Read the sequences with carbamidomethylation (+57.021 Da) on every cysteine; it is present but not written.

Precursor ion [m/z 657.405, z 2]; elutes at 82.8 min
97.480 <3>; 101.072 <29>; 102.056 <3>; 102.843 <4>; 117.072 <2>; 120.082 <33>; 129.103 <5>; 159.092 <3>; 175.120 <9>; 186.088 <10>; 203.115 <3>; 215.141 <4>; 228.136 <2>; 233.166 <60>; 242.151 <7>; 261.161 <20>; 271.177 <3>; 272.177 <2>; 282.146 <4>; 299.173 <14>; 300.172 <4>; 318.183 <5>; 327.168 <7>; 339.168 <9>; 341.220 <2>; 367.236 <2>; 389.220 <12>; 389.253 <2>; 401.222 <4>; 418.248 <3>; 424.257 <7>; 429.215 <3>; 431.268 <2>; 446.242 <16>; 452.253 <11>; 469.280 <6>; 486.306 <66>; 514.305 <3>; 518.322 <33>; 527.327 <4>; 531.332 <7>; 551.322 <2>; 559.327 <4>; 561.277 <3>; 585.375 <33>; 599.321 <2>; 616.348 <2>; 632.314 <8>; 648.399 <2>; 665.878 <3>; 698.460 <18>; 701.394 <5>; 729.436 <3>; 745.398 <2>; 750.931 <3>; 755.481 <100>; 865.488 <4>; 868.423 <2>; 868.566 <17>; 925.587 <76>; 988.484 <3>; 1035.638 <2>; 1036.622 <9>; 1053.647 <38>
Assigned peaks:
m/z 101.07: imm Q
m/z 120.08: imm F
m/z 175.12: y1
m/z 186.09: internal QG
m/z 215.14: internal TL
m/z 228.14: internal GLG
m/z 233.17: a2
m/z 242.15: internal IQ
m/z 261.16: b2
m/z 271.18: y2-NH3
m/z 299.17: internal IQG
m/z 341.22: y6-NH3^2+
m/z 367.24: internal GLVP
m/z 389.22: b3
m/z 389.25: y3
m/z 418.25: a4
m/z 429.22: b4-NH3
m/z 446.24: b4
m/z 469.28: y4-NH3
m/z 486.31: y4
m/z 518.32: y10-H2O^2+
m/z 527.33: y10^2+
m/z 531.33: a5
m/z 559.33: b5
m/z 585.38: y5
m/z 599.32: b6-NH3
m/z 616.35: b6
m/z 648.40: p-H2O^2+
m/z 698.46: y6
m/z 729.44: b7
m/z 755.48: y7
m/z 868.57: y8
m/z 925.59: y9
m/z 1035.64: y10-H2O
m/z 1036.62: y10-NH3
m/z 1053.65: y10
Sequence: FIQGLGLVPTLR
Assignment confidence: firm
Formula: C62H104N16O15 | Explained intensity: 85% | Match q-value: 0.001 | Observed mass: 1312.795 Da | Termini: one end was not made by the enzyme | Order not shown by the fragments: F1-I2, T10-L11

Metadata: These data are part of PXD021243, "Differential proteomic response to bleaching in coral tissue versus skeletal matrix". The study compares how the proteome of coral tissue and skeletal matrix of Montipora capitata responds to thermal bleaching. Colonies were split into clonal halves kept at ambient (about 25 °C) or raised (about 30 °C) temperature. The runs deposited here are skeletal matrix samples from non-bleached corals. The sample: organism: Montipora capitata; material: skeletal matrix; treatment: non-bleached. Proteolytic enzyme: trypsin. The mass spectrometer used was Q Exactive, with HCD as the fragmentation method.